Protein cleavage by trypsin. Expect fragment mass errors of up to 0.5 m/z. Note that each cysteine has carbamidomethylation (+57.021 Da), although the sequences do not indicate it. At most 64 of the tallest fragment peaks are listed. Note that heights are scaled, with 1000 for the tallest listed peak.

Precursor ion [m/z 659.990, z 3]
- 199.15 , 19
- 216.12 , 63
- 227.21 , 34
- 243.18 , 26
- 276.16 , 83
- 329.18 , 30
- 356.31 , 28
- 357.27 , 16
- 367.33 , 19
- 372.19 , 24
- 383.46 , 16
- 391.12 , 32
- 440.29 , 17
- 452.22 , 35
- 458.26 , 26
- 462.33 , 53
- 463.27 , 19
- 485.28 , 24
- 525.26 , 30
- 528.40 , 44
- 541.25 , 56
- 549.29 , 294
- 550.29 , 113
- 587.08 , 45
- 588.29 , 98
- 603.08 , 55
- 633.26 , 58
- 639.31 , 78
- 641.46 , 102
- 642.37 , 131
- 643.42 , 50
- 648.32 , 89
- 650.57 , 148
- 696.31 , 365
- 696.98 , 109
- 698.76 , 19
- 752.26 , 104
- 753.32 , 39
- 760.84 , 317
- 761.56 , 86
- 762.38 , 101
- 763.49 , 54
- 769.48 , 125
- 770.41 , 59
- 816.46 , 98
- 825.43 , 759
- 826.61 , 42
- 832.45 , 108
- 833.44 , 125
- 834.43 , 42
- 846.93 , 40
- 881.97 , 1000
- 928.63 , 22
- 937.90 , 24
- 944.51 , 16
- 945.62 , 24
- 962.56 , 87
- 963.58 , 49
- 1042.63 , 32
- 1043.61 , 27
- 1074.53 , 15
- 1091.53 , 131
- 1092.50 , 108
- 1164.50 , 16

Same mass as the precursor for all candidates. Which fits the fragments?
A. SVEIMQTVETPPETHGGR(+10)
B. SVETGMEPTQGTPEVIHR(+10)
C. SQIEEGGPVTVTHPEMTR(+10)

C, peptide SQIEEGGPVTVTHPEMTR(+10).

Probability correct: 99%
Interpreted peaks: 881.97 = y16 2+; 825.43 = y15 2+; 696.31 = y13 2+; 760.84 = y14 2+; 549.29 = b11 2+; 762.38 = y6-H2O; 816.46 = y15-H2O 2+; 588.29 = y16 3+; 962.56 = y8-H2O; 639.31 = y11 2+; 216.12 = b2; 541.25 = y9 2+; 763.49 = y6-H2O M+1; 963.58 = y8-H2O M+1; 587.08 = b5; 846.93 = b16 2+; 329.18 = b3; 458.26 = b4